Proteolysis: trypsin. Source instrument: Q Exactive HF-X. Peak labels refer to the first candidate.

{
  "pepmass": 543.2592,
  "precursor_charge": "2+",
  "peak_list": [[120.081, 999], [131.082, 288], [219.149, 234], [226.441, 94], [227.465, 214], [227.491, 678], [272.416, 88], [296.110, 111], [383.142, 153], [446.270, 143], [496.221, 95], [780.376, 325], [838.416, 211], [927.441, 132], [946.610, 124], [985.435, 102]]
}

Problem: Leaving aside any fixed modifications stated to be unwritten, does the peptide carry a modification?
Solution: Yes. On the peptide: methylthio (MMTS) blocking on C9.

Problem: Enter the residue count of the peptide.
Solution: 10 residues in total.

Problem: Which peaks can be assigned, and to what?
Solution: y2 = 296.110, y3 = 383.142, y4 = 496.221, y7 = 780.376, y8 = 927.441, a2 = 131.082, imm(F) = 120.081

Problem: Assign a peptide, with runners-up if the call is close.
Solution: SAFGNILSC(+45.99)K (confidence 99%)

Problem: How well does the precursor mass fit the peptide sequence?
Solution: With a calculated m/z of 543.2595, the error comes to -0.6 ppm.

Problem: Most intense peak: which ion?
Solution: m/z 120.081: imm(F), the immonium ion of phenylalanine.